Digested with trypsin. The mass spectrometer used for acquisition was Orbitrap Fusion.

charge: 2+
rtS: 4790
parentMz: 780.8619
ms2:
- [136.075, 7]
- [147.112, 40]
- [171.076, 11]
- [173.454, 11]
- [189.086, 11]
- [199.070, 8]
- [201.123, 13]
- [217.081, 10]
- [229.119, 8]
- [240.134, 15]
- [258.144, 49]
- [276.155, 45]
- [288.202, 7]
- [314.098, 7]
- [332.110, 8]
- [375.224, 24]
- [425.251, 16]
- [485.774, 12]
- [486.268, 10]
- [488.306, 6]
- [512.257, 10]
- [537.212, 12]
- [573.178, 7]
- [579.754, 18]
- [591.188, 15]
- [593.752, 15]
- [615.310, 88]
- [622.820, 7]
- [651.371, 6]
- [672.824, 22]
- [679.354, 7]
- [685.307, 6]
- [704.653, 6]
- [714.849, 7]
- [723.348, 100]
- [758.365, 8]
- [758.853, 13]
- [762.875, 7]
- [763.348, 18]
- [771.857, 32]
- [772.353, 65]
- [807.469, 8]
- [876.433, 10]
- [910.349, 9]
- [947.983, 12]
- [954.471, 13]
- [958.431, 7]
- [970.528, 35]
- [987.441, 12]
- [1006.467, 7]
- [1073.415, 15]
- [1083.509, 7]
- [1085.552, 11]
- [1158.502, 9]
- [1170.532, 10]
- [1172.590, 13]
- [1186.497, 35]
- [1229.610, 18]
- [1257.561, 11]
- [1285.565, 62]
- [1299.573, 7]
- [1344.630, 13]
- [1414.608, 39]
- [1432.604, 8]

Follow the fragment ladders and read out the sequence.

The 2+ precursor at m/z 780.8619 corresponds to a neutral mass of 1559.709 Da.

y ions, from the C-terminus, starting at water plus a proton (19.018):
y1 147.112: +128.094 = K
y2 276.155: +129.043 = E
y3 375.224: +99.069 = V
y4 488.306: +113.082 = L/I
y5 651.371: +163.065 = Y
y6 807.469: +156.098 = R
y7 970.528: +163.059 = Y
y8 1085.552: +115.024 = D
y9 1172.590: +87.038 = S
y10 1229.610: +57.020 = G
y11 1344.630: +115.020 = D
From the final y ion to the whole peptide (MH+): 216.09 = a gap that fits C + L/I, or D + T, or E + S (order open)

b-ion ladder, read starting at the N-terminus, from a single proton (1.007):
b2 217.081: +216.074 = a gap that fits C + L/I, or D + T, or E + S (order open)
b3 332.110: +115.029 = D
b(n) 591.188: +259.078 = a gap, left open
b(n) 910.349: +319.161 = a gap that fits R + Y (order open)
b(n) 1073.415: +163.066 = Y
b(n) 1186.497: +113.082 = L/I
b(n) 1285.565: +99.068 = V
b(n) 1414.608: +129.043 = E
Interval from the last b ion to the full peptide (MH+ less H2O): 128.10 = K

That gives <216.074>DGSDYRYLVEK; these steps do not settle the rest. L stands for leucine or isoleucine, which have the same mass.

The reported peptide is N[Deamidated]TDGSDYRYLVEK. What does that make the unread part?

N[Deamidated]T accounts for the 216.074 gap (calc. 216.075).
Total: 1559.710 Da calculated, 1559.709 Da from the precursor.

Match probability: 99%
Annotated peaks:
* 723.348 = y12++
* 615.310 = y10++
* 772.353 = parent-NH3++
* 1285.565 = b11
* 258.144 = y2-H2O
* 276.155 = y2
* 147.112 = y1
* 1414.608 = b12
* 1186.497 = b10
* 970.528 = y7
* 771.857 = parent-H2O++
* 375.224 = y3
* 672.824 = y11++
* 1229.610 = y10
* 591.188 = b6
* 593.752 = b10++
* 1073.415 = b9
* 201.123 = internal-VE-CO
* 1172.590 = y9
* 1344.630 = y11
* 537.212 = b9++
* 485.774 = y7++
* 1085.552 = y8
* 189.086 = a2
* 217.081 = b2
* 910.349 = b8
* 1158.502 = a10
* 199.070 = b2-H2O
* 807.469 = y6
* 332.110 = b3
* 229.119 = internal-VE
* 136.075 = imm Y
* 314.098 = b3-H2O
* 573.178 = b6-H2O
* 651.371 = y5
* 488.306 = y4